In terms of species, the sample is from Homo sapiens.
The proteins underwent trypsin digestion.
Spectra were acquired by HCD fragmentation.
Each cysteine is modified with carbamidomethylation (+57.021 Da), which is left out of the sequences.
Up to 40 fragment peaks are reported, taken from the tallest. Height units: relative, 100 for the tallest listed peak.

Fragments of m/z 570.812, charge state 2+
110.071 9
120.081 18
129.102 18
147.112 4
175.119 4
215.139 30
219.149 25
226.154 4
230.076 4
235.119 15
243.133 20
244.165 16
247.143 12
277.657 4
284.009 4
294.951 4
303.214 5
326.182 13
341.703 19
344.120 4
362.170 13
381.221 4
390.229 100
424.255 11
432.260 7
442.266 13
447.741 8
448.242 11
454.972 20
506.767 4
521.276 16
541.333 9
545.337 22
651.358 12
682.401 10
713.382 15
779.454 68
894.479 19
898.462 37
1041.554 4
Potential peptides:
1) VFDPHLERK, 99%
PTMs: none
Elemental formula: C52H81N15O14
Calculated mass: 1139.6087 Da
Cleavages seen: 8 of 8
Protein: Rap guanine nucleotide exchange factor 5 (RAPGEF5, Q92565)
Taxon: Homo sapiens
Observed mass: 1139.609 Da
Fragment matches: 147.112 y(1), 303.214 y(2), 432.260 y(3), 545.337 y(4), 682.401 y(5), 341.703 y(5)^2, 779.454 y(6), 390.229 y(6)^2, 894.479 y(7), 447.741 y(7)^2, 1041.554 y(8), 521.276 y(8)^2, 247.143 b(2), 362.170 b(3), 129.102 y(1)-H2O, 381.221 y(6)-H2O^2, 219.149 a(2), 215.139 LE-CO internal, 235.119 PH internal, 243.133 LE internal, 110.071 H immonium, 120.081 F immonium